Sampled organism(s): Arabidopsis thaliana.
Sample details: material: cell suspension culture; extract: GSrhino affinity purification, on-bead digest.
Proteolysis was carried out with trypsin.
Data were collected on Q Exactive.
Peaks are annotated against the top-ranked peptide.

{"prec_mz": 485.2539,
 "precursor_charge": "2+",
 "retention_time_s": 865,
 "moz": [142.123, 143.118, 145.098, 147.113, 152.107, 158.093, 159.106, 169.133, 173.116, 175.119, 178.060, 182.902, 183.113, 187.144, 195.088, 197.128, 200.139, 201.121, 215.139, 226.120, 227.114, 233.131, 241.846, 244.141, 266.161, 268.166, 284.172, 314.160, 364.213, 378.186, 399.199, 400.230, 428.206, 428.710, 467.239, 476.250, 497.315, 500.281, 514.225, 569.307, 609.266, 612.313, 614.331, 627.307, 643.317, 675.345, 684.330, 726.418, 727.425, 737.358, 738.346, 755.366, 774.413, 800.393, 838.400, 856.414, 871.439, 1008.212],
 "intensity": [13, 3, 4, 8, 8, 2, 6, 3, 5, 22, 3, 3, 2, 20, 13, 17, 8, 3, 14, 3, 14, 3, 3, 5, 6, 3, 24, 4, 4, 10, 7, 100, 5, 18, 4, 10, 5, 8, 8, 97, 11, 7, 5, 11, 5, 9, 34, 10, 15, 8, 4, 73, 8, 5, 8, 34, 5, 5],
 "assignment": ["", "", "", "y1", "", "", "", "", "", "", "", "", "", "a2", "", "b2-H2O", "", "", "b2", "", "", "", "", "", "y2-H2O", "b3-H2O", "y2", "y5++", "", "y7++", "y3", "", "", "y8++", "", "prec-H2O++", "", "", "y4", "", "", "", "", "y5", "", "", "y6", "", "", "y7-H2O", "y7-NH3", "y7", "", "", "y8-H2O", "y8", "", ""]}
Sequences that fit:
1. LTAGIDDHK, 99%
Modifications: none
Molecular formula: C41H68N12O15
Bonds covered: 8 of 8
Observed mass: 968.493 Da